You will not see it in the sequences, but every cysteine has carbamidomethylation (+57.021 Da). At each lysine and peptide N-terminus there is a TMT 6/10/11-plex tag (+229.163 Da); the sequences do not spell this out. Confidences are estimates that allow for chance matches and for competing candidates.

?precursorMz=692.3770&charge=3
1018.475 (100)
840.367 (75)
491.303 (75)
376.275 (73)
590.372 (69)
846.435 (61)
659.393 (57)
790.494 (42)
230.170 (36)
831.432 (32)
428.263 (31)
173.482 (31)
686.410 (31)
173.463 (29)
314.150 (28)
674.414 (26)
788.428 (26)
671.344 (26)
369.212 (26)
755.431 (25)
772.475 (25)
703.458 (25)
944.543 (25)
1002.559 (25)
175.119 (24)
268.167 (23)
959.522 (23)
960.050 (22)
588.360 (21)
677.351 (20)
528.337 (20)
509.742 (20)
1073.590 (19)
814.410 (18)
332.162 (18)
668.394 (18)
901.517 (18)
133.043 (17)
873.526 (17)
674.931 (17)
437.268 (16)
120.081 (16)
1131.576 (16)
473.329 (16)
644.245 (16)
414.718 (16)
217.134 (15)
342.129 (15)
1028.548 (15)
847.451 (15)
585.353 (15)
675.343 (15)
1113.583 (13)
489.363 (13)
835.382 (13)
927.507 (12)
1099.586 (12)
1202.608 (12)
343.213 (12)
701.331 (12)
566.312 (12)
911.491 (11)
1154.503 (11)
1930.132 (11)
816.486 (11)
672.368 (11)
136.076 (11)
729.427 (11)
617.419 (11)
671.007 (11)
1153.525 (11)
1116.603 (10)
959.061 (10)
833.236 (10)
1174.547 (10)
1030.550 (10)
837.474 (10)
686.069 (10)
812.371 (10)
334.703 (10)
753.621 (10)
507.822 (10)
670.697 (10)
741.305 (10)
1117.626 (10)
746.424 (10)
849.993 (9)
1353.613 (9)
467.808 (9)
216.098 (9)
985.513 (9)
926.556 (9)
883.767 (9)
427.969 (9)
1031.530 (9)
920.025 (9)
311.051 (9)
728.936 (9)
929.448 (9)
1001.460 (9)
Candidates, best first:
* STGLAITALPEDFAFHR | 99%
PTMs: only the fixed ones
Molecular formula: C92[13C]4H148N23[15N]O27
Calculated mass: 2074.1050 Da
Error: +2.0 ppm
Intensity explained: 18%
Backbone bonds with an ion: 7 of 16
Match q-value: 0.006
Species: Chlamydomonas reinhardtii
Precursor neutral mass: 2074.109 Da
Matched peaks:
| m/z | ion |
|---|---|
| 175.119 | y1 |
| 677.351 | y5 |
| 1018.475 | y8 |
| 509.742 | y8 2+ |
| 1202.608 | y10 |
| 588.360 | b4 |
| 659.393 | b5 |
| 772.475 | b6 |
| 873.526 | b7 |
| 1001.460 | y8-NH3 |
| 926.556 | b8-H2O |
| 120.081 | immonium F |
| 230.170 | tag ion |

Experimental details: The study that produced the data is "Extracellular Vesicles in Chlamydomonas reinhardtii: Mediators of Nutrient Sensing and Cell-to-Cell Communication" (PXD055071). This one is from Chlamydomonas reinhardtii. Sample details: material: extracellular vesicles from culture medium. Digestion of the proteins employed trypsin. How were the spectra acquired? On Orbitrap Fusion, using HCD.